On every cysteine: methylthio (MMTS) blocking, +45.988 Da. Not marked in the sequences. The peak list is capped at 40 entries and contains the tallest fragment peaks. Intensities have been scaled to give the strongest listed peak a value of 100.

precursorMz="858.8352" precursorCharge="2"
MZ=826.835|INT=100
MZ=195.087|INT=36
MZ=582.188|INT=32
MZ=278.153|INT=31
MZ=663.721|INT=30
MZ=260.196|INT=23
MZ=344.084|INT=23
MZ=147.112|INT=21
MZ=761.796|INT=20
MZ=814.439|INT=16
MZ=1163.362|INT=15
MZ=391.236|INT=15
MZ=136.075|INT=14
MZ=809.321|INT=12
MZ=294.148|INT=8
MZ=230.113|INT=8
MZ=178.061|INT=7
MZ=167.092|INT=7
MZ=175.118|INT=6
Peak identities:
m/z 147.11: y1 +K
m/z 278.15: y2 +M
m/z 391.24: y3 +L
m/z 761.80: y11²⁺
m/z 195.09: b2 +GH
m/z 344.08: b3 +C
m/z 1163.36: b9
m/z 582.19: b9²⁺
m/z 663.72: b10²⁺ +Y
m/z 167.09: a2
m/z 826.84: p-CH4SO²⁺
m/z 136.08: imm(Y)
Top hit: GHCHM[Oxidation]ENYEYLMK
Match confidence: good
Calculated mass: 1715.6564 Da
Precursor mass error: -0.3 ppm
Bonds covered: 6 of 12
From protein: ShKT domain-containing protein (HPBE_LOCUS3711, A0A183FC18)
Residues: 40-52

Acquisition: organism=Heligmosomoides polygyrus bakeri. Proteins were subjected to digestion with trypsin. The experiment used LTQ Orbitrap Elite as its mass spectrometer.